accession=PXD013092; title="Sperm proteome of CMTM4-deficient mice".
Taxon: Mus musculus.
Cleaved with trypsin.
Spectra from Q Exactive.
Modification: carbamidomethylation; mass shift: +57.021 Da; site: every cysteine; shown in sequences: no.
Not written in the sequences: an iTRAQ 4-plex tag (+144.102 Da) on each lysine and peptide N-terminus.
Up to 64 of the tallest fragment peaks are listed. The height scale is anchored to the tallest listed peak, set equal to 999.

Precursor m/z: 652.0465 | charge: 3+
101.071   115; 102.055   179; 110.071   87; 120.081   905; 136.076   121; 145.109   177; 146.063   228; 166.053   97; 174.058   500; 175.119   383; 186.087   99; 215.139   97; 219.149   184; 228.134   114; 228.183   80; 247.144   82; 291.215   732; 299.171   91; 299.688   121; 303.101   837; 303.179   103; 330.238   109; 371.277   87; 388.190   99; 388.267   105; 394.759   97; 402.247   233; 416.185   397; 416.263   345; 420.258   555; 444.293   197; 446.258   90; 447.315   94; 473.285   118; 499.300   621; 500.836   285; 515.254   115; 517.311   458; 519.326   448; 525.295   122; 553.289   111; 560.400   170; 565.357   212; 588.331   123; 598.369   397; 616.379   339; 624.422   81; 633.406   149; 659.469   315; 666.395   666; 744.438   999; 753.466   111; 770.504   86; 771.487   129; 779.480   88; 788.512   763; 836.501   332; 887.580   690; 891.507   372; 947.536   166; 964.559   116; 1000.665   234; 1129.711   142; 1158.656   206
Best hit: SALTVQFVQGIFVEK
Estimated confidence: 99%
Molecular formula: C86[13C]6H148N20[15N]2O24 | Share of listed intensity explained: 54% | Order not fixed by the main ion series: S1-A2
Interpreted peaks: 744.44: b6+; 120.08: Imm-F; 291.22: y1+; 666.40: y4+; 499.30: b4-H2O+; 420.26: y2+; 517.31: b4+; 519.33: y3+; 598.37: b5-H2O+; 891.51: b7+; 416.26: b3+; 616.38: b5+; 836.50: y6+; 402.25: y2-H2O+; 219.15: internal FV-CO; 102.06: Imm-E; 145.11: cleaved tag; 947.54: y7-NH3+; 964.56: y7+; 101.07: Imm-Q; 228.13: internal VQ; 388.27: a3+; 303.18: b2+; 186.09: internal QG; 215.14: internal LT; 299.17: internal QGI; 779.48: y5+; 247.14: internal FV